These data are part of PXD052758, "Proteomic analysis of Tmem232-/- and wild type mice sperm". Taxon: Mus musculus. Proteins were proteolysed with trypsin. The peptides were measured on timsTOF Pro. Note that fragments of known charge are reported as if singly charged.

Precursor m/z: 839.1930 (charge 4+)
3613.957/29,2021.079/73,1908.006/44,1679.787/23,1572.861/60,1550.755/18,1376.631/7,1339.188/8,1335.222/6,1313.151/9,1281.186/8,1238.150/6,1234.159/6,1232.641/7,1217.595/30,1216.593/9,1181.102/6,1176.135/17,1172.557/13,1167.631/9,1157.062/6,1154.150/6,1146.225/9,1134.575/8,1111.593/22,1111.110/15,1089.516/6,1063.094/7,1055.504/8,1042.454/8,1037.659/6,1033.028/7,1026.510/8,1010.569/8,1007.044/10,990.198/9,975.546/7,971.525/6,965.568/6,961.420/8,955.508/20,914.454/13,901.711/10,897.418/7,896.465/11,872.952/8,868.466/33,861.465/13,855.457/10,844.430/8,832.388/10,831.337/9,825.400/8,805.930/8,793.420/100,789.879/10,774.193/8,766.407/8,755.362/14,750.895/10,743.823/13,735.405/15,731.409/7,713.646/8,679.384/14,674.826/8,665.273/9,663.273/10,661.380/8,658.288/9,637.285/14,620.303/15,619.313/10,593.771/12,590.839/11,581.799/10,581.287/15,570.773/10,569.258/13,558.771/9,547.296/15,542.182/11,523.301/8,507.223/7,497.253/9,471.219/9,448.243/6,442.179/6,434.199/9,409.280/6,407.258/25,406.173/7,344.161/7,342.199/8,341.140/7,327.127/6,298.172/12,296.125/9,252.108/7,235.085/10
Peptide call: NHVITIDPNETVLTAYPYRPHSSLLDFLK (very likely)
Calculated monoisotopic mass: 3352.7456 Da; Precursor error: -0.8 ppm; Intensity explained: 36%; Backbone bonds with an ion: 9 of 28; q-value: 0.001; Measured neutral mass: 3352.743 Da
Fragment assignments: 793.420 -> b(7), 2021.079 -> y(17), 1572.861 -> y(13), 1908.006 -> y(16), 868.466 -> y(14)²⁺, 1217.595 -> b(11)-NH3, 407.258 -> y(3), 547.296 -> b(5)-H2O, 1111.110 -> y(19)²⁺, 235.085 -> b(2)-NH3, 558.771 -> b(10)-NH3²⁺, 1216.593 -> b(11)-H2O, 661.380 -> b(6)-NH3, 1281.186 -> y(22)²⁺, 252.108 -> b(2), 1232.641 -> y(21)²⁺, 327.127 -> int(DPN)